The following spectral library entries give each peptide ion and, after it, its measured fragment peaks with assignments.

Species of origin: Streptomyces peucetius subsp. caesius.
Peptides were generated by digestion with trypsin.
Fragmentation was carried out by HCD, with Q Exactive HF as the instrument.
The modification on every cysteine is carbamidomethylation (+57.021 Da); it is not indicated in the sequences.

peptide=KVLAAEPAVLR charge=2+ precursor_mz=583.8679
(84.045;7) "Imm-E-H2O"
(84.081;62) "Imm-K-NH3"
(86.097;66) "Imm-L/I"
(87.056;5)
(101.072;5)
(101.108;6) "a1"
(102.055;5) "Imm-E"
(110.072;66)
(112.087;7) "Imm-R-NH3"
(115.087;9)
(120.081;12)
(129.102;100)
(136.076;12)
(141.102;11)
(143.118;16)
(155.082;8)
(155.118;6)
(157.109;5) "y1-H2O"
(157.133;7)
(158.092;9) "y1-NH3"
(159.076;8)
(169.097;10)
(171.113;10)
(175.119;33) "y1"
(183.149;9)
(185.128;7)
(185.165;5)
(186.124;6)
(197.164;7)
(199.107;9)
(199.180;7)
(201.123;7)
(210.160;5) "b2-H2O"
(224.562;12)
(227.102;17)
(227.175;5)
(228.171;7) "b2"
(229.119;5)
(229.155;6)
(240.134;11)
(255.145;5)
(258.144;15)
(272.171;6)
(301.505;5)
(303.179;6)
(355.198;10)
(468.269;5)
(470.271;10)
(497.283;12)
(524.282;5)
(555.364;31) "y5"
(628.322;8)
(634.366;5)
(643.313;5)
(684.406;8) "y6"
(705.411;7)
(740.359;13)
(755.440;19) "y7"
(826.479;23) "y8"
(839.426;7)
(910.470;11)
(939.563;43) "y9"
(957.522;5)
(1038.621;8) "y10"
How sure: 99%

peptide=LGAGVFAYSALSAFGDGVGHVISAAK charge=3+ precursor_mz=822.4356
(171.113;59) "b2"
(175.119;15)
(183.113;21)
(186.088;30) "internal-GAG"
(191.118;16) "internal-FA-CO"
(197.129;20)
(200.139;13) "y2-H2O"
(201.123;14) "y2-NH3"
(218.150;29) "y2"
(219.113;25) "internal-FA"
(225.160;28)
(228.134;20) "internal-AGV"
(233.092;13)
(242.150;29) "b3"
(254.150;40)
(257.161;81)
(271.177;39) "y3-H2O"
(272.159;20) "y3-NH3"
(285.156;61) "internal-GAGV"
(288.134;15)
(289.187;18) "y3"
(296.197;35)
(299.135;12)
(299.172;62) "b4"
(304.129;44) "internal-AYS-H2O"
(304.167;14) "internal-GVF"
(322.142;21) "internal-AYS"
(325.187;14)
(325.224;14)
(353.219;40)
(359.169;23)
(370.246;87) "a5"
(375.167;17)
(376.220;69) "y4"
(398.241;28) "b5"
(401.221;25)
(418.241;15)
(444.187;12)
(489.305;46) "y5"
(500.287;12)
(517.318;22)
(522.236;14)
(540.245;17)
(559.289;14)
(588.370;38) "y6"
(622.296;15)
(629.330;13) "y13^2"
(630.362;37)
(636.342;12)
(708.370;14) "y15^2"
(708.869;14) "y15^2 13C"
(725.433;19) "y7"
(782.454;68) "y8"
(925.968;12)
(938.546;62) "y10"
(1040.511;19)
(1053.577;24) "y11"
(1054.560;17)
(1110.591;100) "y12"
(1182.593;12)
(1257.659;74) "y13"
(1328.705;48) "y14"
(1415.729;75) "y15"
(1528.809;25) "y16"
How sure: 99%

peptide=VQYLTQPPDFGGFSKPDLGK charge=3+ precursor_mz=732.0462
(152.071;7)
(169.097;6)
(175.119;14)
(187.071;8)
(194.081;12)
(197.129;11) "internal-LT-H2O"
(200.140;10) "a2"
(204.134;17) "y2"
(208.108;7)
(211.108;29) "b2-NH3"
(213.087;22) "internal-PD"
(214.155;7)
(215.139;7) "internal-LT"
(228.135;100) "b2"
(230.113;17) "internal-TQ"
(246.156;32)
(249.160;27) "internal-YL-CO"
(277.155;22) "internal-YL"
(301.487;6)
(301.524;11)
(310.141;18) "internal-PPD"
(311.139;8)
(317.219;35) "y3"
(325.189;6)
(326.172;7) "internal-PDL"
(360.193;10) "internal-YLT-H2O"
(361.119;10)
(378.202;9) "internal-YLT"
(391.198;38) "b3"
(488.244;14)
(529.300;36) "y5"
(657.392;8) "y6"
(667.325;7)
(674.362;7)
(682.847;13) "y13^2"
(708.404;16)
(722.368;9) "y14-H2O^2"
(722.872;11) "y14-H2O^2 13C"
(734.377;12)
(744.420;8) "y7"
(786.892;15) "y15-NH3^2"
(787.383;9)
(811.465;7)
(820.405;9)
(823.343;24)
(894.381;41)
(906.447;7)
(933.449;18)
(948.519;8) "y9"
(951.485;9)
(979.467;12)
(1005.538;20) "y10"
(1007.459;31)
(1048.485;7)
(1145.532;10)
(1146.516;9)
(1152.610;11) "y11"
(1166.615;12)
(1217.596;15)
(1258.591;8)
(1267.632;6) "y12"
(1364.682;21) "y13"
(1461.731;37) "y14"
(2252.782;7)
How sure: 99%

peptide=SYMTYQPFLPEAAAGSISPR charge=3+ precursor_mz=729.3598
(155.081;10)
(157.134;7)
(175.119;20) "y1"
(199.108;26) "internal-PE-CO"
(200.104;23) "internal-AAG"
(207.113;7)
(215.086;8)
(216.098;5) "internal-AGS"
(217.134;36) "internal-PF-CO"
(223.108;65) "a2"
(227.103;50) "internal-PE"
(233.096;10) "b2-H2O"
(233.165;5)
(237.124;11) "internal-TY-CO"
(245.128;40) "internal-PF"
(251.103;39) "b2"
(255.145;15) "y2-NH3"
(265.119;8) "internal-TY"
(272.171;15) "y2"
(285.155;7)
(285.190;5)
(292.129;11) "internal-YQ"
(298.140;42) "internal-PEA"
(301.501;9)
(341.184;5)
(342.177;9) "y3-NH3"
(345.224;14)
(358.214;17) "internal-PFL"
(359.205;22) "y3"
(369.181;15)
(373.188;5) "internal-QPF"
(378.148;8)
(382.144;8) "b3"
(387.660;5)
(393.177;9) "internal-TYQ"
(412.221;6)
(440.212;6) "internal-PEAAA"
(447.169;7)
(458.309;5)
(465.181;18) "b4-H2O"
(472.289;16) "y4"
(473.285;7)
(483.192;9) "b4"
(515.330;21)
(524.220;5) "internal-MTYQ"
(528.275;18) "y11^2"
(559.320;18) "y5"
(584.307;6) "internal-PFLPE"
(616.343;86) "y6"
(628.242;8) "b5-H2O"
(643.390;14)
(655.349;5) "internal-PFLPEA"
(687.382;56) "y7"
(758.417;40) "y8"
(772.431;9)
(829.455;49) "y9"
(887.457;17)
(958.500;19) "y10"
(1000.532;6)
(1037.544;5) "y11-H2O"
(1055.549;100) "y11"
(1131.501;5)
(1168.623;8) "y12"
(1412.740;10)
How sure: 99%